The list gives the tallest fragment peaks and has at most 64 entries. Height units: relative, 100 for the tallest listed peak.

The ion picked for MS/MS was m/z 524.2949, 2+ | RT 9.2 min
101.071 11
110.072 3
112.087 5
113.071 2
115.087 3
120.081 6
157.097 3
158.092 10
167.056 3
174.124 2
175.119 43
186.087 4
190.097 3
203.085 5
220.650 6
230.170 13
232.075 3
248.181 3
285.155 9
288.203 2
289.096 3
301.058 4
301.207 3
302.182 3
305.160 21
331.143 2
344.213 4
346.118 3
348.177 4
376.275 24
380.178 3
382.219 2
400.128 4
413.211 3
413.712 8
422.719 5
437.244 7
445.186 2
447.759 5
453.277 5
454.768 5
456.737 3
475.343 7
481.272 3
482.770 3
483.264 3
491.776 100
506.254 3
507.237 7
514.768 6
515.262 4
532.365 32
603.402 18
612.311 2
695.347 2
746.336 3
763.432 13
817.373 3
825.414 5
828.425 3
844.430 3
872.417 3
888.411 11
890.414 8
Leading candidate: QGVC(+57.02)QVK(+229.16) - 95%
Modified residues: carbamidomethylation on C4 and a TMT 6/10/11-plex tag on K7
Molecular formula: C41[13C]4H79N12[15N]O13S
Bond coverage: 5 of 6
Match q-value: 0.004
From protein: Tetratricopeptide repeat protein (DQK91_15020, A0A6P1ZE75)
Measured neutral mass: 1046.575 Da
Annotation:
y1	376.275
y3	603.402
tag ion	230.170
y4	763.432
a1	101.071
a2	158.092
b3	285.155
y2	475.343
b2	186.087
b4	445.186
y4^2+	382.219

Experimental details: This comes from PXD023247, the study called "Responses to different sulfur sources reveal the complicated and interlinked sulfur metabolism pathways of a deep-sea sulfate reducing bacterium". The origin of the sample is Oceanidesulfovibrio marinus. The peptides come from proteins digested with trypsin. How were the spectra acquired? On Q Exactive Plus, using HCD.